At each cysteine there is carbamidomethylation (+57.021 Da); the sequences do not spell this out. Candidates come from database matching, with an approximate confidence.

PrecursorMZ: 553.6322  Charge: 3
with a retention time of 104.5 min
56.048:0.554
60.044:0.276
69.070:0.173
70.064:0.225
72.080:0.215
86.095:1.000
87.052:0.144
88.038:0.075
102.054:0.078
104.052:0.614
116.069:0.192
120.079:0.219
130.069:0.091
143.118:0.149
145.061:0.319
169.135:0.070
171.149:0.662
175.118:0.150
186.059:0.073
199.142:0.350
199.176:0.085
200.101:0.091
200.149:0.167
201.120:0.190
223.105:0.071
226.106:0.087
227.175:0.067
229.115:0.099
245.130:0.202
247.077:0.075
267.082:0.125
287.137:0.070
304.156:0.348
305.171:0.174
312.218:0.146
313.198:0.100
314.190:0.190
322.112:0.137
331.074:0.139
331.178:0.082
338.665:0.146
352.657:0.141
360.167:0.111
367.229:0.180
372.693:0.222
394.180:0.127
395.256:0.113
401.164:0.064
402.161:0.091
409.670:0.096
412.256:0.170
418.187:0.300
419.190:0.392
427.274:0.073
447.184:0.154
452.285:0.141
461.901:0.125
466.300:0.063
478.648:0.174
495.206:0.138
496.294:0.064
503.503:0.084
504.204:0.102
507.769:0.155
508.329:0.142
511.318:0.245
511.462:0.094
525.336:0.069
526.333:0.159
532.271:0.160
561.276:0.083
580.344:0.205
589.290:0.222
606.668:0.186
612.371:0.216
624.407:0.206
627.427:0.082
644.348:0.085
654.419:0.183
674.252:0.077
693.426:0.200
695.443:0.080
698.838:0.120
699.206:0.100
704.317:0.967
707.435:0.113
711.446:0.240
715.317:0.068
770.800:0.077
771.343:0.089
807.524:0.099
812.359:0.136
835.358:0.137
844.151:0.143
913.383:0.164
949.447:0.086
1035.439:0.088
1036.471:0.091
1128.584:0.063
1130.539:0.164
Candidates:
* VVAQLLSLMDGLDER (high, 99%)
Formula: C71H123N19O24S
Monoisotopic mass: 1657.8709 Da
Error: +2.3 ppm
Share of listed intensity explained: 46%
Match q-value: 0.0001
Protein match: AAA family ATPase (spoVK, I3R831)
Protein positions: 310-324
Peaks accounted for: 175.118 (y1+); 304.156 (y2+); 419.190 (y3+); 532.271 (y4+); 589.290 (y5+); 704.317 (y6+); 352.657 (y6++); 835.358 (y7+); 418.187 (y7++); 199.142 (b2+); 511.318 (b5+); 624.407 (b6+); 711.446 (b7+); 287.137 (y2-NH3+); 402.161 (y3-NH3+); 409.670 (y7-NH3++); 1130.539 (y10-H2O+); 693.426 (b7-H2O+); 171.149 (a2+); 200.101 (AQ internal); 227.175 (LL internal); 245.130 (LM internal); 401.164 (DGLD internal); 412.256 (VAQL internal); 60.044 (imm S); 72.080 (imm V); 86.095 (imm L/I); 88.038 (imm D); 102.054 (imm E); 104.052 (imm M)

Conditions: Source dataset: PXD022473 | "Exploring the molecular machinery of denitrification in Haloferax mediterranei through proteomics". Sample organism: Haloferax mediterranei ATCC 33500. Conditions of this sample: strain: R-4 (ATCC 33500); material: membrane fraction (detergent micelles); genotype: wild type; treatment: anaerobic with 50 mM nitrate (denitrifying); time: 6 days anaerobic incubation; medium: 20% salt water with 0.5% yeast extract; extract: Triton X-100 solubilised membrane proteins; method: reversed-phase peptide LC, positive ESI QTOF, Auto MS/MS. Protease used: trypsin. Fragmentation | CID.